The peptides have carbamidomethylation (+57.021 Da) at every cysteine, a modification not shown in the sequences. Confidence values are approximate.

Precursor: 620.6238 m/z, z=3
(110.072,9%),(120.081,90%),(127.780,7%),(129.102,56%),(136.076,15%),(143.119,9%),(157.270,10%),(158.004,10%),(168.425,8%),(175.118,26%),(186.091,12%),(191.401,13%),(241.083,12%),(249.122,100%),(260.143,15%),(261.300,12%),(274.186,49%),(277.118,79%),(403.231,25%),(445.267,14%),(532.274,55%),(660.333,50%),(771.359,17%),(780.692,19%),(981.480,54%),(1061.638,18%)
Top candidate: FELQHGTEEQQEEVR as its M+1 isotope - 90%
Formula: C78H119N23O30; Monoisotopic mass: 1857.8493 Da; Cleavages seen: 6 of 14; Residues whose order the peaks leave open: F1-E2, L3-Q10
Annotated peaks:
(110.072,9%) "Imm-H",(120.081,90%) "Imm-F",(127.780,7%) "unassigned",(129.102,56%) "unassigned",(136.076,15%) "unassigned",(143.119,9%) "unassigned",(157.270,10%) "unassigned",(158.004,10%) "unassigned",(168.425,8%) "unassigned",(175.118,26%) "y1",(186.091,12%) "unassigned",(191.401,13%) "unassigned",(241.083,12%) "unassigned",(249.122,100%) "a2",(260.143,15%) "unassigned",(261.300,12%) "unassigned",(274.186,49%) "y2",(277.118,79%) "b2",(403.231,25%) "y3",(445.267,14%) "unassigned",(532.274,55%) "y4",(660.333,50%) "y5",(771.359,17%) "y6-NH3",(780.692,19%) "unassigned",(981.480,54%) "unassigned",(1061.638,18%) "unassigned"

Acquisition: In terms of species, the sample is from Homo sapiens. Proteins were cut into peptides with trypsin. Fragmentation = HCD.